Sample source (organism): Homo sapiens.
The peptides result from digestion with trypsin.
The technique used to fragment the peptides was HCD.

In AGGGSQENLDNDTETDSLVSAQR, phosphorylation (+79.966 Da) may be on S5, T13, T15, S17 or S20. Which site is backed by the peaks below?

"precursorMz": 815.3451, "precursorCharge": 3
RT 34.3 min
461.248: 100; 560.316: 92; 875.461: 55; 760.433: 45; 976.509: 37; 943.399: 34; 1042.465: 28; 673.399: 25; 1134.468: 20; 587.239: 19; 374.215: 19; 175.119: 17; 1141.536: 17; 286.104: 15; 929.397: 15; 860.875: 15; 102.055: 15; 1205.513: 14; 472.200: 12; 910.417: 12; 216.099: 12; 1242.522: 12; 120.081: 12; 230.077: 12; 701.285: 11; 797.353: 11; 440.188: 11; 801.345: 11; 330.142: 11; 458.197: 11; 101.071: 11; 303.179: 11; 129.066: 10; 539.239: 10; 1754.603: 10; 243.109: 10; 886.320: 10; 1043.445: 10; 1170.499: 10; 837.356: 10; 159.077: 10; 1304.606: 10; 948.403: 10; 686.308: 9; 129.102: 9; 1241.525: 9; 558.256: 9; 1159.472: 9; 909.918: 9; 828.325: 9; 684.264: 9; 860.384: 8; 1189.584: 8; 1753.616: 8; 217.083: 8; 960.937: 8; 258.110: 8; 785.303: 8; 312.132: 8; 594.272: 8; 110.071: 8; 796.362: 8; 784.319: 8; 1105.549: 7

The evidence from y9 at 976.509 and y10 at 1105.549 fits T13 and not T15. y7 at 760.433, y8 at 875.461 and y9 at 976.509 will fit T13 but will not fit S17. ion(s): y4 at 461.248, y5 at 560.316 and y8 at 875.461 | fits: T13 | does not fit: S20. The site is T13, that is, AGGGSQENLDNDT[Phospho]ETDSLVSAQR.

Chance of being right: 99%
Annotated peaks:
101.071: a2
102.055: E immonium
129.066: b2
159.077: int(SA)
175.119: y1
216.099: int(SQ)
217.083: int(TD)
230.077: int(DN)
243.109: b4
258.110: int(QE)
303.179: y2
312.132: b5-H2O
330.142: b5
374.215: y3
440.188: b6-H2O
458.197: b6
461.248: y4
560.316: y5
587.239: b7
673.399: y6
684.264: b8-NH3
701.285: b8
760.433: y7
796.362: b9-H2O
875.461: y8
929.397: b10
976.509: y9
1043.445: b11
1105.549: y10
1753.616: b17-H2O
1754.603: b17-NH3